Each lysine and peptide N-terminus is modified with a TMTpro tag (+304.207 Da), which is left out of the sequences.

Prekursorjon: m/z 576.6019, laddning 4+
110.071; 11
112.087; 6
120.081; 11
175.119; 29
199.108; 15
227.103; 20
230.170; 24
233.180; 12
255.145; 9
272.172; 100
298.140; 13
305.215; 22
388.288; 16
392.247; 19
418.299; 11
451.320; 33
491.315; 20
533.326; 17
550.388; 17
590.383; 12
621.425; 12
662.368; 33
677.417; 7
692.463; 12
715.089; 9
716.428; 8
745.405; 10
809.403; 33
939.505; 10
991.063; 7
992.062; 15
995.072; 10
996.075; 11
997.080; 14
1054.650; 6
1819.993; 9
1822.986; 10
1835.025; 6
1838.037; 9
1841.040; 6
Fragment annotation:
175.119,y1+
272.172,y2+
392.247,b1+
491.315,b2+
590.383,b3+
677.417,b4+
939.505,b6+
255.145,y2-NH3+
112.087,imm(R-NH3)
120.081,imm(F)
305.215,cleaved tag
Assignment: SVVSFDKVKEPR, 99%
Modifications: only the fixed ones
Elemental formula: C86[13C]21H178N20[15N]6O28
Calculated mass: 2302.3831 Da
Explained intensity: 37%
Cleavages seen: 7 of 11
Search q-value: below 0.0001
Protein's organism: Homo sapiens

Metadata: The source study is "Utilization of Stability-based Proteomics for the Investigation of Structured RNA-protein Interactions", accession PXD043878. The sample originates from Homo sapiens. The sample: strain: LNCaP; material: nuclear lysate. Protein cleavage by trypsin. Run on Orbitrap Exploris 480, fragmented with HCD.